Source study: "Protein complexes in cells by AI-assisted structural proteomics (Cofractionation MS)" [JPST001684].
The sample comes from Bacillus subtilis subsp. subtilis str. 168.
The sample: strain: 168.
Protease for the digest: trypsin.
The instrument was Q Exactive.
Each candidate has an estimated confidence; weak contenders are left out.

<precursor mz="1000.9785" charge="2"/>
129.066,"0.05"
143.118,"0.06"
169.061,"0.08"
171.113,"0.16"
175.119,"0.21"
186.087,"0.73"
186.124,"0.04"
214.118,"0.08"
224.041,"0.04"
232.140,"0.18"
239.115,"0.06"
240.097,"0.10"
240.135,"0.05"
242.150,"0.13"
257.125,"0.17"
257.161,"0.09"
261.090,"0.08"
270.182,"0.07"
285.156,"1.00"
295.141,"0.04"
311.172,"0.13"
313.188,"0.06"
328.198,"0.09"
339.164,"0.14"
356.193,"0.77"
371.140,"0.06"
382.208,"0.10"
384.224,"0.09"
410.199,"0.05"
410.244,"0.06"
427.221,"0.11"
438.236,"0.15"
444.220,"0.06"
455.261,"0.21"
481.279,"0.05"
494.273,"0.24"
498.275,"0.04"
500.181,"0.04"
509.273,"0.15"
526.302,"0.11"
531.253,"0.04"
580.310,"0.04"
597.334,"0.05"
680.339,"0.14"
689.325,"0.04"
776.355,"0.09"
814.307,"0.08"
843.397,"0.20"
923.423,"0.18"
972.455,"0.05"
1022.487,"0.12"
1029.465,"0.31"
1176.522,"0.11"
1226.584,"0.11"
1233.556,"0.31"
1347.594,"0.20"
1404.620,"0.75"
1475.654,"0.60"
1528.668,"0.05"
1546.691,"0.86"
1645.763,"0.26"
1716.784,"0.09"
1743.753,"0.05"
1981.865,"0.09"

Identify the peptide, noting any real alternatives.
ANVAVAAGNGFGEYGEGYVR
Confidence in the match: probable

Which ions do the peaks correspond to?
129.066: AG internal
143.118: VA-CO internal
169.061: b2-NH3
171.113: VA internal
175.119: y1
186.087: b2
186.124: NV-CO internal
214.118: NV internal
242.150: AVA internal
257.161: a3
270.182: VAV internal
285.156: b3
313.188: AVAA internal
328.198: a4
339.164: b4-NH3
356.193: b4
384.224: NVAV internal
438.236: b5-NH3
455.261: b5
494.273: y4
509.273: b6-NH3
526.302: b6
580.310: b7-NH3
597.334: b7
680.339: y6
843.397: y7
1029.465: y9
1176.522: y10
1233.556: y11
1347.594: y12
1404.620: y13
1475.654: y14
1528.668: y15-H2O
1546.691: y15
1645.763: y16
1716.784: y17

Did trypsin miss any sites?
No.

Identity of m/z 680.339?
The ion at m/z 680.339 is y6, corresponding to the last 6 residues (GEGYVR), charge 1+.

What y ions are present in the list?
y1, y4, y6, y7, y9, y10, y11, y12, y13, y14, y15, y16 and y17.